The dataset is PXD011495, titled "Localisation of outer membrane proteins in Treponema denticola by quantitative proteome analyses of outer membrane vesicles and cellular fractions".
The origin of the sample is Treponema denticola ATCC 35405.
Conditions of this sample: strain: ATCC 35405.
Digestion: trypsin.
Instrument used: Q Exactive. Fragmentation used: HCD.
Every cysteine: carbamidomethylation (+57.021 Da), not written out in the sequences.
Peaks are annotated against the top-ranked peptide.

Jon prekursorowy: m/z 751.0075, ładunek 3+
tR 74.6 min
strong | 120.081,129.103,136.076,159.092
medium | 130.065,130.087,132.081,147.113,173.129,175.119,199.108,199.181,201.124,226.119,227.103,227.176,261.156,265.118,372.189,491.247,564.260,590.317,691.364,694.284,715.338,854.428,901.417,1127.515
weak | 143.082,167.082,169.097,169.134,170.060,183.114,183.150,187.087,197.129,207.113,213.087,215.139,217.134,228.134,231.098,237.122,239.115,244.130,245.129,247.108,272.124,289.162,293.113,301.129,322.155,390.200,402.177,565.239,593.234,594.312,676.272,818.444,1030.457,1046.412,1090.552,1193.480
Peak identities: y1 at 147.113 | y2 at 261.156 | y3 at 390.200 | y4 at 491.247 | y5 at 590.317 | y6 at 691.364 | y7 at 854.428 | b2 at 293.113 | b4 at 593.234 | b5 at 694.284 | y1-H2O at 129.103 | y1-NH3 at 130.087 | y2-NH3 at 244.130 | y3-H2O at 372.189 | y3-NH3++ at 187.087 | y4-H2O++ at 237.122 | b5-H2O at 676.272 | a2 at 265.118 | a4 at 565.239 | internal PA at 169.097 | internal TV-CO at 173.129 | internal TV-H2O at 183.114 | internal TP at 199.108 | internal TV at 201.124 | internal TE-H2O at 213.087 | internal TE at 231.098 | internal HT at 239.115 | internal YH at 301.129 | internal YHT at 402.177 | imm F at 120.081 | imm Y at 136.076 | imm W at 159.092
Putative peptide: YEYHTPADSFWYTVTENK - almost certain
Elemental formula: C105H139N23O33; Matched intensity: 66%; Protein match: YD repeat protein (TDE_1558, Q73MF0); Location: 2272-2289; Protein's organism: Treponema denticola; Neutral mass: 2250.001 Da; Order taken from the database: Y1-E2, Y3-H4, P6-W11